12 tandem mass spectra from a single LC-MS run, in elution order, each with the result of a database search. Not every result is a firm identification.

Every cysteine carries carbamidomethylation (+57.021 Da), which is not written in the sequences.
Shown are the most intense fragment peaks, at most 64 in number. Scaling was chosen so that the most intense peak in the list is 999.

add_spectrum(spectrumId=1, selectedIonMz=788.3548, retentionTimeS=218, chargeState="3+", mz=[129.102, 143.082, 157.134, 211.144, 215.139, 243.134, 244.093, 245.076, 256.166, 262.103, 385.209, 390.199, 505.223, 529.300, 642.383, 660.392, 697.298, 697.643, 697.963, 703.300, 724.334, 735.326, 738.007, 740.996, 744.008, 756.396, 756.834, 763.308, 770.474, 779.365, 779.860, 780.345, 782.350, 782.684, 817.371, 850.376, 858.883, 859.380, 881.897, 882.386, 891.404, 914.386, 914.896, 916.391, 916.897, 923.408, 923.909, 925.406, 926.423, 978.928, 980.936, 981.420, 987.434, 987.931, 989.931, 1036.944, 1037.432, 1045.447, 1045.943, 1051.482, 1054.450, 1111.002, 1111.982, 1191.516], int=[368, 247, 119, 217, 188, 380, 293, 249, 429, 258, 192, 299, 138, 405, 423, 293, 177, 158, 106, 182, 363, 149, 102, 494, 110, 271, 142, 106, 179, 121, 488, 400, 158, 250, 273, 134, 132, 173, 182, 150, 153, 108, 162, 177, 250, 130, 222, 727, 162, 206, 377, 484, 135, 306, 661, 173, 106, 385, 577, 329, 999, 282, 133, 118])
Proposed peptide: unidentified

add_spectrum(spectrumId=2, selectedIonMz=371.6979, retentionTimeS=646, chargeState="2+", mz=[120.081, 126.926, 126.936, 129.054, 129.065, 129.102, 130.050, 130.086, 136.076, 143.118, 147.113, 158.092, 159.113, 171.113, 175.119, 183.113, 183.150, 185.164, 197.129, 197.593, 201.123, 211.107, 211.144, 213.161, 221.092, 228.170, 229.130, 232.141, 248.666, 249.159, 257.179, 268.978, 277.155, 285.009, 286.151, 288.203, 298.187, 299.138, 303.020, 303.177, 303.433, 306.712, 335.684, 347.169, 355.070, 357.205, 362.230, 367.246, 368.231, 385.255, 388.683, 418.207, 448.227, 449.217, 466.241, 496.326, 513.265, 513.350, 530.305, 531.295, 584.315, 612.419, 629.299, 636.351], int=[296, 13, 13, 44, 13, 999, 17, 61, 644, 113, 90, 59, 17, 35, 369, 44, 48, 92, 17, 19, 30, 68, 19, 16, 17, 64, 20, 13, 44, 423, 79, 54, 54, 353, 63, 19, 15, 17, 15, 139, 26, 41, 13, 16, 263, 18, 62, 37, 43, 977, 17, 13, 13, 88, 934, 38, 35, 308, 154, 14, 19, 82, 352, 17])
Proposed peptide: no reliable match

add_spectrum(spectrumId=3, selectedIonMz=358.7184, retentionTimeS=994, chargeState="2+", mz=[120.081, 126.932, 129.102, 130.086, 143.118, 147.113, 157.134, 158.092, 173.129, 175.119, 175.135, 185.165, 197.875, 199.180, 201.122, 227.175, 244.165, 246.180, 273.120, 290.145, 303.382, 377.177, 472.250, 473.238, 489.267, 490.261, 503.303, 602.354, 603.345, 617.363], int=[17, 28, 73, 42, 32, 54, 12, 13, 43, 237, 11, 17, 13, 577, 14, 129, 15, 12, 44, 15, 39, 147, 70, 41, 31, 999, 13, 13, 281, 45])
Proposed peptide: no peptide assigned

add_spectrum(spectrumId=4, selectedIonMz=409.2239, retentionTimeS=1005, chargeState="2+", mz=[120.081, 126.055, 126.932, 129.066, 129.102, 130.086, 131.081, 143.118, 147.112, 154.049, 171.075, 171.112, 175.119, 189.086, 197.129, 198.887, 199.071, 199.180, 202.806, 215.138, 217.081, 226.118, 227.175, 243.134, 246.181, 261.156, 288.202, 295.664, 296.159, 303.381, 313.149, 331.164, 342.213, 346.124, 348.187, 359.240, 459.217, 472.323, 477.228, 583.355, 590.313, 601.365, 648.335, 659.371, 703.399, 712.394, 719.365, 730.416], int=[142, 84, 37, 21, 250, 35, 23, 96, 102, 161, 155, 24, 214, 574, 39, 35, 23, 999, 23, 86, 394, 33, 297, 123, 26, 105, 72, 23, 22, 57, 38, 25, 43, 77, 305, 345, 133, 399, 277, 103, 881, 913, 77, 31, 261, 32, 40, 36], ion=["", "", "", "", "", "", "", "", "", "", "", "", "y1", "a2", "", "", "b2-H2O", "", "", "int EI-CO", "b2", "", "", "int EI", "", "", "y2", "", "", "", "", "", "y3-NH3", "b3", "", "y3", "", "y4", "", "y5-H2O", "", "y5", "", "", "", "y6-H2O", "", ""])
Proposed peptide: SEEIALR
P(correct): 95%

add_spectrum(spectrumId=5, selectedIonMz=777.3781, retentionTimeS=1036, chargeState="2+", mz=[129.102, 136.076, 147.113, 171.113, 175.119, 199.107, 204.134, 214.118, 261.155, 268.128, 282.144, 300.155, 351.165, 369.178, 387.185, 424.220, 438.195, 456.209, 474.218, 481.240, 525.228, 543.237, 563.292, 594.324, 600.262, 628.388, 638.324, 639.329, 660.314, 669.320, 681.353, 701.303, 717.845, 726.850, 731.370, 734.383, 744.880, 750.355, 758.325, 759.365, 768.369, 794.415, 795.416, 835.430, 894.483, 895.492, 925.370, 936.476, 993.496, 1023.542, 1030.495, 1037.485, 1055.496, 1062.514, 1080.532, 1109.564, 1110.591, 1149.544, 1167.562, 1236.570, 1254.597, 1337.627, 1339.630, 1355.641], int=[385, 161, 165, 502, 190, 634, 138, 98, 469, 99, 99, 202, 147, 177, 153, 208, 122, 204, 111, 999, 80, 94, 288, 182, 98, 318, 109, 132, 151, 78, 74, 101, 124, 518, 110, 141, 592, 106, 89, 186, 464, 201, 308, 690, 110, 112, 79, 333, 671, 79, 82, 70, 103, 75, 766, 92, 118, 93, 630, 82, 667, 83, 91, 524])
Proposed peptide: no reliable match

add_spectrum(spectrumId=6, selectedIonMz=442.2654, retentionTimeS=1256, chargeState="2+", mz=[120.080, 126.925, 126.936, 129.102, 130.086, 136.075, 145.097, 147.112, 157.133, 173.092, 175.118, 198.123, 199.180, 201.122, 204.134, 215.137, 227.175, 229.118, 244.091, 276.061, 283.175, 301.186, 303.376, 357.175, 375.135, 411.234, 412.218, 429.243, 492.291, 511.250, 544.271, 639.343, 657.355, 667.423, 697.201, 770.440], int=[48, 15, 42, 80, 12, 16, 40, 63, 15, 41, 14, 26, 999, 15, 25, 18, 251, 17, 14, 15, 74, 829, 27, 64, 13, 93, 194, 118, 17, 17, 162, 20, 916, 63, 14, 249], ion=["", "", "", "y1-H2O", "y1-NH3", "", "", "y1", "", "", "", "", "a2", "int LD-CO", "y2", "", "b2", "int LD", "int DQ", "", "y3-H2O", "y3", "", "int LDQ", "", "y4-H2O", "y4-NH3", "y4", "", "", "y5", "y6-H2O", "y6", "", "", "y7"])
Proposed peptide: IILDQPGK
P(correct): 99%

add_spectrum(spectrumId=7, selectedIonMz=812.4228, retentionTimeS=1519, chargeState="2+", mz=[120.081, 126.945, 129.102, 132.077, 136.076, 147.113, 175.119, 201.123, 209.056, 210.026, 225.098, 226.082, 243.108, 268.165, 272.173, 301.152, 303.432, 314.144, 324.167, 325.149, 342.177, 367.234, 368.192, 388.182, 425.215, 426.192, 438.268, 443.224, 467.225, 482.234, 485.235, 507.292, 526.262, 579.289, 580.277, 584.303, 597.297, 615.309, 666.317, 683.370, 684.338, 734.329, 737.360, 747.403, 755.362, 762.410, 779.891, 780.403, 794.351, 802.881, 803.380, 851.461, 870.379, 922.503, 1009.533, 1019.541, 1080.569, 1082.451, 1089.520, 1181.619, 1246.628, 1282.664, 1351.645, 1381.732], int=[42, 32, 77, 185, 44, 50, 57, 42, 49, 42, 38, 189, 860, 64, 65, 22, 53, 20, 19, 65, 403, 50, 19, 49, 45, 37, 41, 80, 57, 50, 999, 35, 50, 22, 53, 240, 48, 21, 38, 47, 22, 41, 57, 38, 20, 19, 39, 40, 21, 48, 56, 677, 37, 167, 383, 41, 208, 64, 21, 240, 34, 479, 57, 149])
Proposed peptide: not identified

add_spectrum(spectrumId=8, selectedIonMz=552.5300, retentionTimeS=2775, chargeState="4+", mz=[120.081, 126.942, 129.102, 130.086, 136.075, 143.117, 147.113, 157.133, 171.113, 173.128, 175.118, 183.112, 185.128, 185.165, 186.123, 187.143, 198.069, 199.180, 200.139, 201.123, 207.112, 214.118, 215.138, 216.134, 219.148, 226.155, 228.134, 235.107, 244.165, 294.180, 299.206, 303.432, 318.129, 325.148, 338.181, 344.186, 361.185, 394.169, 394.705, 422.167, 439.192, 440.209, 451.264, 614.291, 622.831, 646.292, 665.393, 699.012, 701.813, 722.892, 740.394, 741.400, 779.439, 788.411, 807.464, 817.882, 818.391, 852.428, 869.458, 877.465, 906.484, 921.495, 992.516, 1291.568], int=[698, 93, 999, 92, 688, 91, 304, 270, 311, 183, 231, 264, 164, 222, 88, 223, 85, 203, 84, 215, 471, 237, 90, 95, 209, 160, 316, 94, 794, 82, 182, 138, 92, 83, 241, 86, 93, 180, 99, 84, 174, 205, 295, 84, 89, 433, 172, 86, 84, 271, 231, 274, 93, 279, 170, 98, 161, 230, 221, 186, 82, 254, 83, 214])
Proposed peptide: no peptide assigned

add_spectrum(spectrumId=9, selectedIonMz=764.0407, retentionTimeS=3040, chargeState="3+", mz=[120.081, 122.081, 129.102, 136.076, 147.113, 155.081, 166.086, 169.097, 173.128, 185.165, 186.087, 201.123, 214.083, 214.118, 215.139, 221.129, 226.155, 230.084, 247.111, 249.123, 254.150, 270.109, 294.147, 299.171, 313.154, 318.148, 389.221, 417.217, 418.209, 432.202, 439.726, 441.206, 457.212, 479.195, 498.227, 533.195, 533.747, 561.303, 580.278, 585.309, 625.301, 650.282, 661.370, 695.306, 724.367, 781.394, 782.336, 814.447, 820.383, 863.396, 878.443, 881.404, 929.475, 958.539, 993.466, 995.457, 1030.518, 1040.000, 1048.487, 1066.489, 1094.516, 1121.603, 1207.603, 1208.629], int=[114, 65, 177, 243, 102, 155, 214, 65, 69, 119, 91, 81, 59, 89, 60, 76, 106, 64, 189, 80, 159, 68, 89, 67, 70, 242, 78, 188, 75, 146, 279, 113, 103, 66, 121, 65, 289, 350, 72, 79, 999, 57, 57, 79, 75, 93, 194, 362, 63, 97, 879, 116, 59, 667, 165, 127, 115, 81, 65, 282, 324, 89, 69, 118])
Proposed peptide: none found

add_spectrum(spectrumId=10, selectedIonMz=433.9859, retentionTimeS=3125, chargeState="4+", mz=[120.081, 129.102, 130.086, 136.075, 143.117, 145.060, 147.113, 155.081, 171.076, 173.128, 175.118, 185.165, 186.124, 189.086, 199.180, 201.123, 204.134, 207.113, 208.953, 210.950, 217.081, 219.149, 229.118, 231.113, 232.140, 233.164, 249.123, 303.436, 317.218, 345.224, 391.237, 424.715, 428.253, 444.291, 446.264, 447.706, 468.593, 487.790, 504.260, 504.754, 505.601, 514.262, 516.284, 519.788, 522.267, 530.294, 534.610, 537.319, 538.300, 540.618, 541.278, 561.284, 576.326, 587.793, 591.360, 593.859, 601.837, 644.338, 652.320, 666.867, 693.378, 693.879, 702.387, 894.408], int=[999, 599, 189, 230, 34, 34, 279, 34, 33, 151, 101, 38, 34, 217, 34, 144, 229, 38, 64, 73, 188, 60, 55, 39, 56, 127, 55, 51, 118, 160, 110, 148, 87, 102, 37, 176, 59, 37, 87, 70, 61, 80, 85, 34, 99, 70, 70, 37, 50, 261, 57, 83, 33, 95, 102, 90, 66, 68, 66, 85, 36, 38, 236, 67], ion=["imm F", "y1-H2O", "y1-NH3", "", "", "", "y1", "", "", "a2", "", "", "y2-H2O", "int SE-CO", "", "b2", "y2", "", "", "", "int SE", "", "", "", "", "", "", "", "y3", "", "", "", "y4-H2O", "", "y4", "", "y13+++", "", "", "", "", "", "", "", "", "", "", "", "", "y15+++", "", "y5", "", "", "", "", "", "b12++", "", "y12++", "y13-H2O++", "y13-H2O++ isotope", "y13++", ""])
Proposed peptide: LSEATKRPAAFDELGK
P(correct): 98%

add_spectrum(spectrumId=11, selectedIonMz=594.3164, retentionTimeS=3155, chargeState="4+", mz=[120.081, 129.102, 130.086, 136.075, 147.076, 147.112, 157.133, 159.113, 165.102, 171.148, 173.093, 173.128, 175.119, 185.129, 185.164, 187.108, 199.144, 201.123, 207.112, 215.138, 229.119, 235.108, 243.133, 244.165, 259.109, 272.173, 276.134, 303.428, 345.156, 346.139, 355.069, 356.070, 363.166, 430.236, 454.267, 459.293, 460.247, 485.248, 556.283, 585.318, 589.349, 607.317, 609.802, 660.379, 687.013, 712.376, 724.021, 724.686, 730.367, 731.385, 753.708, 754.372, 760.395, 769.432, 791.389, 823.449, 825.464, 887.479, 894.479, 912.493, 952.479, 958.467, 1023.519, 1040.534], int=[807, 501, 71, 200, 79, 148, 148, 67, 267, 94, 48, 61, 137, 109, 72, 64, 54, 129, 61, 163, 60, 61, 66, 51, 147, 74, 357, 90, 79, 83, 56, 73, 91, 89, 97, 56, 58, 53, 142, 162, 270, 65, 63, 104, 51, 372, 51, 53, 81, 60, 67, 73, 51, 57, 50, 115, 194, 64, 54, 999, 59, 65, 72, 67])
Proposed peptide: no confident match

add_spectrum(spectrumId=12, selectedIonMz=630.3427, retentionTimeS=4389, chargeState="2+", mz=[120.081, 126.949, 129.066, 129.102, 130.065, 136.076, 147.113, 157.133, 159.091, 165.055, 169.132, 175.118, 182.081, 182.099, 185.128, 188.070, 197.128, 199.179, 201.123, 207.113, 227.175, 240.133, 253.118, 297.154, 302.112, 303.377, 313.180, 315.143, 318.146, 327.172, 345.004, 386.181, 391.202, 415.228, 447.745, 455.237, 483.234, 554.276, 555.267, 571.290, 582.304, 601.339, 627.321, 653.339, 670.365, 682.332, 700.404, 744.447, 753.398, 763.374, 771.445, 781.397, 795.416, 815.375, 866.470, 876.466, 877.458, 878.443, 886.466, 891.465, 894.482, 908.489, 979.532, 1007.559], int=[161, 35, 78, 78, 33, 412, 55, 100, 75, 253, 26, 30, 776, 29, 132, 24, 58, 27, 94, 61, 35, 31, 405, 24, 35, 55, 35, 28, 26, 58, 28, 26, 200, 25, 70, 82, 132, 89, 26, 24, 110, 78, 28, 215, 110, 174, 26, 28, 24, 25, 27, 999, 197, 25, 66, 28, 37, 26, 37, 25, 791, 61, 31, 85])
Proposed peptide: not identified

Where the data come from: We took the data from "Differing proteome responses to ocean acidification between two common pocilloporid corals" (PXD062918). The sample originates from Stylophora pistillata. The study asks how two pocilloporid corals, Stylophora pistillata and Pocillopora damicornis, adjust their proteomes to ocean acidification. Colonies were kept for about two months in seawater at control (~480 ppm), moderate (~940 ppm) or high (~2800 ppm) pCO2, and whole-body tissue was analysed by label-free quantitative proteomics with three or more replicates per species and treatment. Tissue lysed in 5% SDS buffer with grinding and sonication, reduced (DTT), alkylated (IAA), ethanol-precipitated, digested with trypsin, C18 SPE desalted; label-free LC-MS/MS on Q Exactive HF (P. damicornis) and Orbitrap Fusion Lumos. The sample: material: whole body tissue; treatment: seawater pCO2 ~940 ppm; time: 62 days; medium: seawater at 28 C; method: Q Exactive HF, label-free. Proteins were digested with trypsin. The peptide ions were fragmented by HCD.